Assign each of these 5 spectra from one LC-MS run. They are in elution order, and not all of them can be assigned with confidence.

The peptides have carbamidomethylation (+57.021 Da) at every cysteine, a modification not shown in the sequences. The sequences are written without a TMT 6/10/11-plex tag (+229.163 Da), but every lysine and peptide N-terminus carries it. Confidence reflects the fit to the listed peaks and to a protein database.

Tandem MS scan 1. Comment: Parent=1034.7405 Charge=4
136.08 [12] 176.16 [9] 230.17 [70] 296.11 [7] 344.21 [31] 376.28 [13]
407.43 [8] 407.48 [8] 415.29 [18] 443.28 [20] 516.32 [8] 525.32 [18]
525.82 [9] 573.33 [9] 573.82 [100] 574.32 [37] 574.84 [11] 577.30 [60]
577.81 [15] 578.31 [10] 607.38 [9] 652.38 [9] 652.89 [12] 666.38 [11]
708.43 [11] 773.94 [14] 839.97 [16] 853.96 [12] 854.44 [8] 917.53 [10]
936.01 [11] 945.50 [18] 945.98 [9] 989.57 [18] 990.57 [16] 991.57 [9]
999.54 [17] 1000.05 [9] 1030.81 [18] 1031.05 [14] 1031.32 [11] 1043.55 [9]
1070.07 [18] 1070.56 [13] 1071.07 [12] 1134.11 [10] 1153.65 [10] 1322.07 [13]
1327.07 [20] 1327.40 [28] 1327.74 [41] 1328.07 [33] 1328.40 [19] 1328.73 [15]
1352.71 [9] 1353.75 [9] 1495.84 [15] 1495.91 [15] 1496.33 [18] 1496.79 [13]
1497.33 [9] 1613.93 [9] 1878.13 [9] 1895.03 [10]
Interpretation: NVACKN[Deamidated]GQTNCYQSYSTMSITDCRETGSSK
Confidence in the match: 95%
Error: +0.1 ppm | Order not shown by the fragments: A3-K5, G7-Q8, T9-N10, S14-S19, I20-D22, C23-E25, G27-S29
Fragment annotation:
573.82,b6(2+)
577.30,y8(2+)
1327.74,b19(2+)
344.21,b1
443.28,b2
1070.07,y17(2+)
415.29,a2
999.54,b13(2+)
1495.91,y24(2+)
773.94,b10(2+)
376.28,y1
136.08,Y immonium
853.96,b11(2+)
708.43,y5
666.38,b8(2+)
1153.65,y8
1134.11,y18(2+)
1352.71,y21(2+) or y10-17
607.38,y4
516.32,b5(2+)

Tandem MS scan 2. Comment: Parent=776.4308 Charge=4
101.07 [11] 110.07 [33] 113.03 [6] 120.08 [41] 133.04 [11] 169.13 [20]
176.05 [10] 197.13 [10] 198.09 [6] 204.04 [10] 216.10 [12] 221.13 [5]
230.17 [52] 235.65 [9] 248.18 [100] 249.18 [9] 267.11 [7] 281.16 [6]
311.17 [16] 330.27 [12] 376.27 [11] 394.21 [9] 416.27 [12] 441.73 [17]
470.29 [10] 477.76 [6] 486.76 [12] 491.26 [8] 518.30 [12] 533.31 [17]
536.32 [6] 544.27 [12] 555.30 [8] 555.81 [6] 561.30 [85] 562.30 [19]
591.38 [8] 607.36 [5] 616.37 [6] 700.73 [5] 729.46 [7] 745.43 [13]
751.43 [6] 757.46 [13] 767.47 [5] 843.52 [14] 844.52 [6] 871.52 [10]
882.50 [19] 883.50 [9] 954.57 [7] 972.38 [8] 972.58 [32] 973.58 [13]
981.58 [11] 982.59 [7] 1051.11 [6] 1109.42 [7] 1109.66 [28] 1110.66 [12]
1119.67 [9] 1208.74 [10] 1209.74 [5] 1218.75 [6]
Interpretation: AHVETDFIAFKSSTPHNISWK
Confidence in the match: 60%
Fragment annotation:
120.08,F immonium
110.07,H immonium
882.50,b6
441.73,b6(2+)
745.43,y4-17
544.27,y2-18
376.27,y1
883.50,b6 iso1
555.81,y7(2+)
1218.75,b18-18(2+)
607.36,b9(2+)
767.47,b5

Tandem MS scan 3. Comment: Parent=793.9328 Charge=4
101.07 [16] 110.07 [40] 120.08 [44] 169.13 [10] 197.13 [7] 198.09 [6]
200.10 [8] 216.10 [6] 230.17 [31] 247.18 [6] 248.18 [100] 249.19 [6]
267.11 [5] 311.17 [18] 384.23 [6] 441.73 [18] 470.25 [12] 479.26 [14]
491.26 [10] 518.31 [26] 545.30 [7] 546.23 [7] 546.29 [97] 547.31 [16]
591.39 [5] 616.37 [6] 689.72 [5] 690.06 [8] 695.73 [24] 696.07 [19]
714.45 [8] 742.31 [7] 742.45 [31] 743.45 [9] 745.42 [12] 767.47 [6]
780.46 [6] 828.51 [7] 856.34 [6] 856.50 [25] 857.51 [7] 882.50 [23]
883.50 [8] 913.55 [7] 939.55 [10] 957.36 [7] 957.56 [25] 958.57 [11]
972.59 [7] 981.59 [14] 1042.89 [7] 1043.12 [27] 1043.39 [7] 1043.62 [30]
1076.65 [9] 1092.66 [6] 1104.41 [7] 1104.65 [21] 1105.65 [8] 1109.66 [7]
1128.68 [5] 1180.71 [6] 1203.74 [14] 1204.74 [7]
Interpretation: no reliable match

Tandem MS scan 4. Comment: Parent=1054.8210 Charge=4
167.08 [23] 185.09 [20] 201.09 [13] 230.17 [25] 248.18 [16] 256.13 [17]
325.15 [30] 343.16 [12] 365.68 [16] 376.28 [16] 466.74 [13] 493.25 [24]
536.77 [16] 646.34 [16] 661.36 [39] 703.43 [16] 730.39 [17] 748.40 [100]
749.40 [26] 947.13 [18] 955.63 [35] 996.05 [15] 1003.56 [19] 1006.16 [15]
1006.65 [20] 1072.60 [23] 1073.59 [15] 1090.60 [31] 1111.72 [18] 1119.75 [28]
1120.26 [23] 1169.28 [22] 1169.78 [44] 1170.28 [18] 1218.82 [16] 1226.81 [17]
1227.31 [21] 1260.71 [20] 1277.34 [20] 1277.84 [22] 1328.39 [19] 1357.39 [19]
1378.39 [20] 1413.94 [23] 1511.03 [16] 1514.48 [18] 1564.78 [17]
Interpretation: GSASESPSASVAEATTTDVQVTPTALLQLDREQIRK as its M+1 isotope
Confidence in the match: 85%
Order not shown by the fragments: G1-E5, P7-S8, V11-A12, Q20-V21, P23-R35
Fragment annotation:
748.40,b6
661.36,b5
955.63,y14(2+)
1090.60,b10
1119.75,y17(2+)
749.40,b6 iso1
1072.60,b10-18
1413.94,y23(2+)
1169.28,y18(2+)
1378.39,y22(2+)
1277.34,y20(2+)
1260.71,b12
1003.56,b9
730.39,b6-18
1226.81,y19(2+)
376.28,y1
1511.03,y10-17
1073.59,b10-18 iso1
1006.16,y15(2+)
466.74,b8(2+)

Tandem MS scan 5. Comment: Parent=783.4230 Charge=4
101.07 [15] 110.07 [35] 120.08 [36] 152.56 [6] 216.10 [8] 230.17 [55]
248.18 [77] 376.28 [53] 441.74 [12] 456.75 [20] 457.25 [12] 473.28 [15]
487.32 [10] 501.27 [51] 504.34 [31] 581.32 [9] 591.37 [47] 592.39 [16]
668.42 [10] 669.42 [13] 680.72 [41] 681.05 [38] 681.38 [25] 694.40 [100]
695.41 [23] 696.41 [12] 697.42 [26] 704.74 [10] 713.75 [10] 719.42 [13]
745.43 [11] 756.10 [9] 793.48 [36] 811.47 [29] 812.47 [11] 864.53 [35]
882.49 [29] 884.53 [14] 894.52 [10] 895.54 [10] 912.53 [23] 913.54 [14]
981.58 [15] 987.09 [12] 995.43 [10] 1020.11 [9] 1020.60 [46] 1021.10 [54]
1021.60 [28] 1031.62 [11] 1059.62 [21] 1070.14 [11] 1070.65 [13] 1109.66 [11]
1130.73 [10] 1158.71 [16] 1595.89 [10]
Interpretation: LEMTGVCASQMALTLLGGPNRLNPK as its M+1 isotope
Confidence in the match: 40%
Alternative assignments: LEMTGVCASQ[Deamidated]MALTLLGGPNRLNPK (prob. 10%); IPKSHVLELYCESQCDSHLK (prob. 10%)
Fragment annotation for the first candidate:
376.28,y1
591.37,y9(2+)
680.72,y17(3+)
811.47,y13(2+) or b13(2+)
912.53,y15(2+)
473.28,y2
719.42,b11(2+)
1020.11,y17(2+)

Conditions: The sample material stems from Mus musculus. The sample: strain: FVB; material: embryo lysate; time: embryonic day 11.5; extract: 4xS1m aptamer RNA pulldown, RNase A eluate. For digestion, trypsin was used. Instrument used: LTQ Orbitrap Elite. Fragmentation used: HCD. MS2 resolution: low (0.5 m/z tolerance).